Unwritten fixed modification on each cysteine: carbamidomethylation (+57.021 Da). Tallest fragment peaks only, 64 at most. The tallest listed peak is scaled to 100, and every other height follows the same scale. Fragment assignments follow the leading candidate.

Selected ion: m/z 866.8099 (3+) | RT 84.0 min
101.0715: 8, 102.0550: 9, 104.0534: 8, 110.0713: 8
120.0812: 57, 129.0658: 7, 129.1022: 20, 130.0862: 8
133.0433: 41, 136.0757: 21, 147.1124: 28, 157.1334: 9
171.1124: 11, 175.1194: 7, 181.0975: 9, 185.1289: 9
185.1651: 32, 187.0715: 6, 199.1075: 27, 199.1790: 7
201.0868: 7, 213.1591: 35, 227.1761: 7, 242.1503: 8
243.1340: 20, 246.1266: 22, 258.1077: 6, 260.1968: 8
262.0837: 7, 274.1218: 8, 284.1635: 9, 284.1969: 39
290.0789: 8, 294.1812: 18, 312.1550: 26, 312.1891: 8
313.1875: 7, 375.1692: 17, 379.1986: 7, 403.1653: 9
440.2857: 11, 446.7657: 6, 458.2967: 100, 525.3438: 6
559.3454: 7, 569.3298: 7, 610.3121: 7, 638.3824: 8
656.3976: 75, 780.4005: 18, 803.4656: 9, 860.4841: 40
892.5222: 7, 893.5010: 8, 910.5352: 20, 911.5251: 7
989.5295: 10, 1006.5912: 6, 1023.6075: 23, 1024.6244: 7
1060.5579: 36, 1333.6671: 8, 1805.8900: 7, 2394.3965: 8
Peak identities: [(101.0715, "imm. Q"), (102.0550, "imm. E"), (120.0812, "imm. F"), (129.1022, "y1-H2O"), (130.0862, "y1-NH3"), (133.0433, "imm. C(cam)"), (147.1124, "y1"), (157.1334, "internal-AL-CO"), (171.1124, "internal-VA"), (181.0975, "internal-PT-H2O"), (185.1289, "internal-AL"), (185.1651, "a2"), (187.0715, "internal-EG"), (199.1075, "internal-PT"), (199.1790, "internal-LI-CO"), (201.0868, "internal-AE"), (213.1591, "b2"), (227.1761, "internal-LI"), (242.1503, "internal-LQ"), (243.1340, "internal-LE"), (246.1266, "internal-CI-CO"), (258.1077, "internal-AEG"), (260.1968, "y2"), (262.0837, "internal-EC-CO"), (274.1218, "internal-CI"), (284.1969, "b3"), (290.0789, "internal-EC"), (294.1812, "internal-PTI-H2O"), (312.1891, "internal-PTI"), (313.1875, "internal-ALQ"), (403.1653, "internal-LEC"), (440.2857, "y4-H2O"), (458.2967, "y4"), (525.3438, "b5"), (559.3454, "y5"), (638.3824, "y6-H2O"), (656.3976, "y6"), (803.4656, "y7"), (860.4841, "y8"), (892.5222, "b9-H2O"), (893.5010, "b9-NH3"), (910.5352, "b9"), (989.5295, "y9"), (1006.5912, "b10-NH3"), (1060.5579, "y10")]
Candidate: LVALQGQSLILECIAEGFPTPTIK (confidence 99%)
PTMs: only the fixed ones
Theoretical neutral mass: 2597.4139 Da
Error: -2.3 ppm
Intensity explained: 80%
Cleavages seen: 13 of 23
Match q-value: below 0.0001
Measured neutral mass: 2597.408 Da
Order not shown by the fragments: L1-V2, L4-Q5, G6-L9, I10-I14, P21-T22

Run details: The sample was prepared from Mus musculus. Sample conditions: strain: C57BL/6J; material: hippocampus; time: 7 days after status epilepticus induction. The peptides come from proteins digested with trypsin. The data come from Q Exactive.